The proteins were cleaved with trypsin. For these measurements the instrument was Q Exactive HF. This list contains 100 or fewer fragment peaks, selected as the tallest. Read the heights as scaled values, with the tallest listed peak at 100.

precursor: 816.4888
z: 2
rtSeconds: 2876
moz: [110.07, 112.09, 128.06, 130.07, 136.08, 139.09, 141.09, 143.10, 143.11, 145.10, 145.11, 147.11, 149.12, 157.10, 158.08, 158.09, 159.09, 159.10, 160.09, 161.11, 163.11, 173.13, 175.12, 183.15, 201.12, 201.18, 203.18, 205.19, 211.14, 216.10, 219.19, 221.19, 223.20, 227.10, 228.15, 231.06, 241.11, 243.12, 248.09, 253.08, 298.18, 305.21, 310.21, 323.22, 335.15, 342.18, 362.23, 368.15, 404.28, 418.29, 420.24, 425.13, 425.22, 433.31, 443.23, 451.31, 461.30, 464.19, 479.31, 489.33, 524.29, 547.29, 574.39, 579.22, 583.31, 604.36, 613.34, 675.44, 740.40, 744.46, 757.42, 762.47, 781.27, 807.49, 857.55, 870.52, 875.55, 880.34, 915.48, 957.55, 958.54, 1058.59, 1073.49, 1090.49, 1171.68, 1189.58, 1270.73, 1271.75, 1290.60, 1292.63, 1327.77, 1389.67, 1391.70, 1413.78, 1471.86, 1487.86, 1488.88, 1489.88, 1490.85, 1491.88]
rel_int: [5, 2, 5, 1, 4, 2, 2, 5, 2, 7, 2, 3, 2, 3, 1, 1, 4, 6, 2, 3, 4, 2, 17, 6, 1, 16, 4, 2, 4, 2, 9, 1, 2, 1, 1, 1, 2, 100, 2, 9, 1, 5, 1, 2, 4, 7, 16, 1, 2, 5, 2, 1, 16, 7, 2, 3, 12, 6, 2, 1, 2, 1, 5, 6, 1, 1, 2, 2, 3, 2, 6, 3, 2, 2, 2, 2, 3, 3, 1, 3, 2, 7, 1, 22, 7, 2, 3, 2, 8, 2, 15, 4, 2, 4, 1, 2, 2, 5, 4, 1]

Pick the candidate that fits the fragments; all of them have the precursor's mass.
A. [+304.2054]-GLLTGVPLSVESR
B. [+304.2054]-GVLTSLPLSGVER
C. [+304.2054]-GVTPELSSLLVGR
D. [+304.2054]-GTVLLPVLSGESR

[+304.2054]-GVLTSLPLSGVER, choice B.

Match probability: 99%
Matched peaks:
- y(1), 175.12
- b(1), 362.23
- b(2), 461.30
- y(11), 1171.68
- y(10), 1058.59
- a(2), 433.31
- y(7), 757.42
- b(3), 574.39
- b(5), 762.47
- b(6), 875.55
- y(7)-NH3, 740.40
- y(12), 1270.73
- y(9), 957.55
- b(5)-H2O, 744.46
- y(4)-NH3, 443.23
- imm R-NH3, 112.09
- y(8), 870.52
- b(4), 675.44
- b(6)-H2O, 857.55
- precursor-H2O²⁺, 807.49
- y(1)-NH3, 158.09
- PLSGVE internal, 583.31
- y(5), 547.29
- SLP internal, 298.18